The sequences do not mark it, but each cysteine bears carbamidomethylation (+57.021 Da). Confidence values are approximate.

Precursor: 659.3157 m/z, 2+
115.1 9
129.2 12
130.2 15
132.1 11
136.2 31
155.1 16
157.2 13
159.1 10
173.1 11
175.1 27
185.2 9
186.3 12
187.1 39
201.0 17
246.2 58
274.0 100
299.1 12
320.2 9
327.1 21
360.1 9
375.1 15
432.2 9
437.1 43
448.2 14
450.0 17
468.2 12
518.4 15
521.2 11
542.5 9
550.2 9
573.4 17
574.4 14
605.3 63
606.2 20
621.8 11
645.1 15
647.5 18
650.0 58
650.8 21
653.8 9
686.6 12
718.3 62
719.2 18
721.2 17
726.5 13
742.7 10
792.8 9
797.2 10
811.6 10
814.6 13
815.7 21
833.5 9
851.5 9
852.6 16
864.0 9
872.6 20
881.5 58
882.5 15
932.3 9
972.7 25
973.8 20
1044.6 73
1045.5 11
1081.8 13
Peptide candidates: {"SWYYISQNTR": "99%"}
Mods: none; Elemental formula: C60H84N16O18; Calculated mass: 1316.6149 Da; Mass error: +1.4 ppm; Intensity explained: 50%; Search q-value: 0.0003; Source protein: Cell envelope protein SmpA (BK022_07570, A0A1S1P753); Residues: 70-79; Organism: Methylorubrum extorquens; Precursor neutral mass: 1316.617 Da
Peak labels: y1 +R at 175.1 | y4 +QNT at 518.4 | y5 +S at 605.3 | y6 +I at 718.3 | y7 +Y at 881.5 | y8 +Y at 1044.6 | b2 +SW at 274.0 | b3 +Y at 437.1 | a2 at 246.2 | precursor-H2O 2+ at 650.0 | Y immonium at 136.2 | W immonium at 159.1 | y5 13C at 606.2 | y6 13C at 719.2 | y7 13C at 882.5 | y8 13C at 1045.5

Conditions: The material is from Methylorubrum extorquens PA1. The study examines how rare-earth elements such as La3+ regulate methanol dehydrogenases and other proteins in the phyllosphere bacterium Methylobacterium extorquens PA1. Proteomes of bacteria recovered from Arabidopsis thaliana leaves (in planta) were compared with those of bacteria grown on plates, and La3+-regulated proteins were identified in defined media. Conditions of this sample: strain: PA1; material: bacterial cells. Digestion was done with trypsin. Note that the data were acquired on Orbitrap Fusion with HCD fragmentation. MS2 resolution: low (0.5 m/z tolerance).